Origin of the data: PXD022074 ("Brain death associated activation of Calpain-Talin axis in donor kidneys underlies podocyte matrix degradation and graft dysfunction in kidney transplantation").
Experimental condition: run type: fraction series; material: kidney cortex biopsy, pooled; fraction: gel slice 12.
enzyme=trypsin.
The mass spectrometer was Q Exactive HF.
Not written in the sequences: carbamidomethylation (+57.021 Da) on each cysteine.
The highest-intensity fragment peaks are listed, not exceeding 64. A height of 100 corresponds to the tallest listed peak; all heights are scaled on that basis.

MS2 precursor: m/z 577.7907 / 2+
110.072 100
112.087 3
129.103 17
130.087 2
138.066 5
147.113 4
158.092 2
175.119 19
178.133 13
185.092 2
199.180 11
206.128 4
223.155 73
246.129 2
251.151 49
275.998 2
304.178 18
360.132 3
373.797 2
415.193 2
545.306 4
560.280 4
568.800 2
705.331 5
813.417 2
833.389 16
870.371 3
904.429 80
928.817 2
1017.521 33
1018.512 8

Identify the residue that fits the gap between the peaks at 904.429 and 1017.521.
The distance between the peaks is 113.092, which fits the residue mass of leucine or isoleucine (L/I), 113.084.

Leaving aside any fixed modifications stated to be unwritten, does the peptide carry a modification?
No, none to report.

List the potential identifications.
HLAQCLQER
Est. probability: 0.99
Alternative assignments: none

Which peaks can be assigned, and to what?
175.119: y1 +R | 545.306: y4 +LQE | 705.331: y5 +C | 833.389: y6 +Q | 904.429: y7 +A | 1017.521: y8 +L | 251.151: b2 +HL | 158.092: y1-NH3 | 415.193: y3-NH3 | 304.178: b3-H2O | 223.155: a2 | 360.132: internal AQC | 110.072: imm H | 112.087: imm R-NH3